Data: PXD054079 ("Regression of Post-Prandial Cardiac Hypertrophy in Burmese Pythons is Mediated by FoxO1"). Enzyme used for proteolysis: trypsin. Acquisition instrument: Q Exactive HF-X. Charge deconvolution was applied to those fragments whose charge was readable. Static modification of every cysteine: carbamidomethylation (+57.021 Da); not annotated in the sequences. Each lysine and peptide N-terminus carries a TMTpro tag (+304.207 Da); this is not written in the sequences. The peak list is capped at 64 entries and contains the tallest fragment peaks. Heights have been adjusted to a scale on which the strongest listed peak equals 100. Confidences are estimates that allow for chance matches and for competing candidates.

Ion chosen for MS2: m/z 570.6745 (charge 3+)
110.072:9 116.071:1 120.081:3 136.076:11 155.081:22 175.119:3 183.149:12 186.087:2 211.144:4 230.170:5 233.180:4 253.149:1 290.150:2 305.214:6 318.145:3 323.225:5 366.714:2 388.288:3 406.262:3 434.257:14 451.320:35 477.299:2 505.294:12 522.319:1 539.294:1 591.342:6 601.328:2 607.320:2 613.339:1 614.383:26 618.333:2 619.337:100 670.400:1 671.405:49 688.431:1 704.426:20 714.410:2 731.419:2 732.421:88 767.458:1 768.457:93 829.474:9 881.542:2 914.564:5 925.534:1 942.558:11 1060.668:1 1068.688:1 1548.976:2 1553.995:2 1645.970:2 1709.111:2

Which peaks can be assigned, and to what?
ion	m/z
imm Y	136.076
int. PG	155.081
int. LP-CO	183.149
int. AN	186.087
int. LP	211.144
whole tag	305.214
int. PGY	318.145
a1	406.262
b1	434.257
y1	451.320
a2	477.299
b2	505.294
a3	591.342
b3-H2O	601.328
y2	614.383
b3	619.337
y3	671.405
a4	704.426
b4-H2O	714.410
b4	732.421
y4	768.457
b5	829.474
y5	881.542
a6	914.564
b6-NH3	925.534
b6	942.558

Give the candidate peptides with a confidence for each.
EANLPLPGYK
Posterior probability: 99%